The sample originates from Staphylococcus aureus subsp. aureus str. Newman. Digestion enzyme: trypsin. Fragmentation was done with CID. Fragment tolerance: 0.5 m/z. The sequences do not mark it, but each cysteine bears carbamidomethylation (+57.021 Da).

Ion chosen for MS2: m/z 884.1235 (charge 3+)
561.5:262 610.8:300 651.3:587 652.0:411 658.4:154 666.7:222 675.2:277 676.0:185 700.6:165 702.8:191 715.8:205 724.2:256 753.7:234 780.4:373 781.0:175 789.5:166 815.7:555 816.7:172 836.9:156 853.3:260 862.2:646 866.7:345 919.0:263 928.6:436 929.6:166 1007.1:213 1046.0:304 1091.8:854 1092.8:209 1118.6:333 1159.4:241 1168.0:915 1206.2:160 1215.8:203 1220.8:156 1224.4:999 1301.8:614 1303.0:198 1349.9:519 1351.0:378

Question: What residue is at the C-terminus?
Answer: Residue: lysine (K).

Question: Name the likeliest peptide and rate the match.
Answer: YRLQPENSTMEPIYLDNVAVIGK
P(correct): 0.99

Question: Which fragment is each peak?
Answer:
b4+: 561.5
b10++: 610.8
y12++: 651.3
b5+: 658.4
b11-H2O++: 666.7
y7+: 700.6
b12++: 724.2
b13++: 780.4
y8+: 815.7
y8+ M+1: 816.7
b14-H2O++: 853.3
b14++: 862.2
y9+: 928.6
y9+ M+1: 929.6
y19++: 1046.0
y10+: 1091.8
y10+ M+1: 1092.8
b20++: 1168.0
b10+: 1220.8
b21++: 1224.4
y12+: 1301.8
y12+ M+1: 1303.0
b11+: 1349.9
b11+ M+1: 1351.0

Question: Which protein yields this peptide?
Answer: LexA repressor (lexA, A6QGP1), residues 177 to 199.

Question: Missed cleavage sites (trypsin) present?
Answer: 1 (after R2).

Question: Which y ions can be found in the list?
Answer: y7, y8, y9, y10, y12 and y19.